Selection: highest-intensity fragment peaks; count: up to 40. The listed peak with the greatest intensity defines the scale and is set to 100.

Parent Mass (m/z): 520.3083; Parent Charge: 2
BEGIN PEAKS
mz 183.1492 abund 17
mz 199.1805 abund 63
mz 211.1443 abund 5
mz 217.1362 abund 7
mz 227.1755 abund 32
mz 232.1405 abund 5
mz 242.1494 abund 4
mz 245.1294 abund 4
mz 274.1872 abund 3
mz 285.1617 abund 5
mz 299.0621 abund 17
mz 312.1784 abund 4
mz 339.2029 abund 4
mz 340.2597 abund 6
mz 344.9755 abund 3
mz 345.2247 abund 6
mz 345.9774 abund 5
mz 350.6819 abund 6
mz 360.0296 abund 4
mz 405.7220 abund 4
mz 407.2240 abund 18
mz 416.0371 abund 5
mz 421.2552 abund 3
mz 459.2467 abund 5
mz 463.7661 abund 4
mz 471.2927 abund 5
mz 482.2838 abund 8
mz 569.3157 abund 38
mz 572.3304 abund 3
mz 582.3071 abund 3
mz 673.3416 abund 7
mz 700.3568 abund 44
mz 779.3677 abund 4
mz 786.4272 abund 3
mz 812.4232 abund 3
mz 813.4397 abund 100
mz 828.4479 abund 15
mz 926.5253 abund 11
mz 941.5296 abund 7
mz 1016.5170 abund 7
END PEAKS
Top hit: LILMSHLGR
Confidence: 99%
Chemical formula: C46H82N14O11S | Calculated monoisotopic mass: 1038.6008 Da | Bond coverage: 7 of 8 | Protein match: Phosphoglycerate kinase (pgk, Q8KAE1) | Residues: 55-63 | Organism: Chlorobaculum tepidum | Residues whose order the peaks leave open: G8-R9
Ions assigned: 813.44 [y7]; 199.18 [a2]; 700.36 [y6]; 569.32 [y5]; 227.18 [b2]; 407.22 [y7^2]; 926.53 [y8]; 482.28 [y4]; 350.68 [y6^2]; 345.22 [y3]; 340.26 [b3]; 285.16 [y5^2]; 232.14 [y2]; 463.77 [y8^2]

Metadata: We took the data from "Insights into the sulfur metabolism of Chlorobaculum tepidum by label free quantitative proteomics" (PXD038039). Sample origin: Chlorobaculum tepidum TLS. Sample conditions: material: whole cell lysate; time: 40 hours post incubation. Digestion enzyme: trypsin. How were the ions fragmented? By HCD.